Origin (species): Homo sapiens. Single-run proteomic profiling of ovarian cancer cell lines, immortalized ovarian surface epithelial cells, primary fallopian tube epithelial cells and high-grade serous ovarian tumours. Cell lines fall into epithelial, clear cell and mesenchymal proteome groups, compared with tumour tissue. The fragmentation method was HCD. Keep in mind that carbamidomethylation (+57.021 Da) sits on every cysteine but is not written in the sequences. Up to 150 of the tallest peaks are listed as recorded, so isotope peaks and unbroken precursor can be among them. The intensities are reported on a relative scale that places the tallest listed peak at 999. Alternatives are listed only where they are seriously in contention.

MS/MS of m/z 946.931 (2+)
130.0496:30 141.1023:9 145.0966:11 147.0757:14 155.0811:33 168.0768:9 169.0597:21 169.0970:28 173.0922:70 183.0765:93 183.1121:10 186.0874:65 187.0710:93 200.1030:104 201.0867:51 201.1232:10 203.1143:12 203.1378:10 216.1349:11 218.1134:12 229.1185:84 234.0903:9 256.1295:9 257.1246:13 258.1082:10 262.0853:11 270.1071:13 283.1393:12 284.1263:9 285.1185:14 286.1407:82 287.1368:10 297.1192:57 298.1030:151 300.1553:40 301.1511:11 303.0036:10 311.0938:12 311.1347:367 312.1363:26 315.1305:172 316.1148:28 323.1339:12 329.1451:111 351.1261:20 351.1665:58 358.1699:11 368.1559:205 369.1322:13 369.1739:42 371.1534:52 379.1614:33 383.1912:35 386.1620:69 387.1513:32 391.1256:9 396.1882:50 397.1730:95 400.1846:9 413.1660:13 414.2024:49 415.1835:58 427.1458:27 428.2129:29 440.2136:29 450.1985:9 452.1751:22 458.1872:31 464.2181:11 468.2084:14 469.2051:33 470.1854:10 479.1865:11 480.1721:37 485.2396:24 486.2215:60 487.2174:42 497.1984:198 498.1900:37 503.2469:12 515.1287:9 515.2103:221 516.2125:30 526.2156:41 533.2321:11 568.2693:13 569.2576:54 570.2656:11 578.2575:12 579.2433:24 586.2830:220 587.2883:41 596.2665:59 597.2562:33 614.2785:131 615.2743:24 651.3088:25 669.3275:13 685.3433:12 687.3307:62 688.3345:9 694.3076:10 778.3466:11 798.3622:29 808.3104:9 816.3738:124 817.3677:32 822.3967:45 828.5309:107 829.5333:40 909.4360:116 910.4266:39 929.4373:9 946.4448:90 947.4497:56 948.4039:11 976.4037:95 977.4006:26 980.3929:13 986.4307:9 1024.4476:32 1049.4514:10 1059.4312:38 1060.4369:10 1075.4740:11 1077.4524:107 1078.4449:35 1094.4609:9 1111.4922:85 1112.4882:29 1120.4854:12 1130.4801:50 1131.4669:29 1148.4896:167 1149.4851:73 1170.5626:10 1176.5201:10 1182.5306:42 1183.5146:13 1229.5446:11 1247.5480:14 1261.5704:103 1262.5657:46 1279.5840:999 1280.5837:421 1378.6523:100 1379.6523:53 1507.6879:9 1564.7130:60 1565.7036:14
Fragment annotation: 141.1023 -> internal-PA-CO, 169.0597 -> internal-GE-H2O, 169.0970 -> internal-PA, 173.0922 -> a2, 183.0765 -> b2-H2O, 186.0874 -> internal-QG, 187.0710 -> internal-GE, 200.1030 -> internal-AQ, 201.0867 -> b2, 201.1232 -> internal-EV-CO, 203.1378 -> y2, 216.1349 -> internal-SK, 229.1185 -> internal-EV, 234.0903 -> internal-CT-CO, 256.1295 -> internal-PAS, 257.1246 -> internal-AQG, 262.0853 -> internal-CT, 286.1407 -> internal-GEV, 297.1192 -> internal-QGE-H2O, 301.1511 -> a3, 311.1347 -> b3-H2O, 312.1363 -> b3-H2O iso1, 315.1305 -> internal-QGE, 329.1451 -> b3, 358.1699 -> a4, 368.1559 -> b4-H2O, 371.1534 -> internal-PASD, 383.1912 -> internal-GEVP, 386.1620 -> b4, 391.1256 -> internal-TEC, 458.1872 -> internal-PASDS, 464.2181 -> y4, 487.2174 -> a5, 497.1984 -> b5-H2O, 515.2103 -> b5, 516.2125 -> b5 iso1, 586.2830 -> a6, 587.2883 -> a6 iso1, 596.2665 -> b6-H2O, 597.2562 -> b6-NH3, 614.2785 -> b6, 694.3076 -> y6, 822.3967 -> y7, 909.4360 -> y8, 1094.4609 -> y10-NH3, 1111.4922 -> y10, 1112.4882 -> y10 iso1, 1182.5306 -> y11, 1261.5704 -> y12-H2O, 1262.5657 -> y12-H2O iso1, 1279.5840 -> y12, 1280.5837 -> y12 iso1, 1378.6523 -> y13, 1379.6523 -> y13 iso1, 1507.6879 -> y14, 1564.7130 -> y15, 1565.7036 -> y15 iso1
Rank 1: EAQGEVPASDSKTECTAL (high, 99%)
PTMs: only the fixed ones; Chemical formula: C76H125N21O33S; Matched intensity: 63%; Protein match: Sodium-dependent phosphate transport protein 2B (SLC34A2, O95436); Position in protein: 673-690; Measured neutral mass: 1891.847 Da; Order not fixed by the main ion series: E1-A2, S9-D10, T13-E14, C15-T16, A17-L18